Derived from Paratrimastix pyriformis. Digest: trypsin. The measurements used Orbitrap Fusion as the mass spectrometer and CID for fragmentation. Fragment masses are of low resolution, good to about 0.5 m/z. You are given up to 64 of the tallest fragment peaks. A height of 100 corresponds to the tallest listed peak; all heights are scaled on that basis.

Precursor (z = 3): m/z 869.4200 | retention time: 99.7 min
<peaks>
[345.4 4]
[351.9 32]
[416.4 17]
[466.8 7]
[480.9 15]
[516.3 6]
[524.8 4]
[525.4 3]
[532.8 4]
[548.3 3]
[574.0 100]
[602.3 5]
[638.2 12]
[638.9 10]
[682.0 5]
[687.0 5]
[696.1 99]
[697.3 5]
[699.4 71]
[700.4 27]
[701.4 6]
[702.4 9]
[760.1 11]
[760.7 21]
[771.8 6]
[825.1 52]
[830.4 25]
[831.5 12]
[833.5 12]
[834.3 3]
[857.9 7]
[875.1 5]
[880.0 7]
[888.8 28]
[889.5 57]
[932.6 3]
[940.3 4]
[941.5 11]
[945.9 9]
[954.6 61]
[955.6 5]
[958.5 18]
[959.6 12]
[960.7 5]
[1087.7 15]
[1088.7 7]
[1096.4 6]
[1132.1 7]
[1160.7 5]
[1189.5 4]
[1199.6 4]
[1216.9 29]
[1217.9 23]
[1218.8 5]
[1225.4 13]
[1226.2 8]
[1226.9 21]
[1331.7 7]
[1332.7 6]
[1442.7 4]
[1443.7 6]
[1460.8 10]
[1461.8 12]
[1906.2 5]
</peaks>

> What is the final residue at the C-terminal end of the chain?
Arginine [R].

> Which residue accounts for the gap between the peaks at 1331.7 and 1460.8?
The spacing of 129.1 matches glutamate (E), whose residue mass is 129.0.

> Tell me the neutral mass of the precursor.
The neutral mass is 2605.238 Da, from (m/z − 1.00728) × 3.

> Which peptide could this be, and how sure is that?
(+229.16)-K(+229.16)DEEADEDEEQMPWAGLR
Posterior probability: 0.99

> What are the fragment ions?
574.0 b(6)(2+), 696.1 b(8)(2+), 699.4 y(6), 954.6 b(12)(2+), 825.1 b(10)(2+), 351.9 b(2)(2+), 1216.9 b(17)(2+), 888.8 y(15)(2+) or b(11)(2+), 700.4 y(6) M+1, 830.4 y(7), 760.7 b(9)(2+), 958.5 y(8), 416.4 b(3)(2+) or y(4), 1087.7 y(9) or b(14)-NH3(2+), 480.9 b(4)(2+), 638.2 b(7)(2+), 959.6 y(8) M+1, 941.5 y(8)-NH3, 1460.8 y(12), 945.9 b(12)-H2O(2+) or b(12)-NH3(2+), 702.4 b(2), 1331.7 y(11), 1332.7 y(11) M+1, 1443.7 y(12)-NH3, 516.3 b(5)(2+), 602.3 y(5), 345.4 y(3), 1199.6 y(10)-NH3, 932.6 a(4)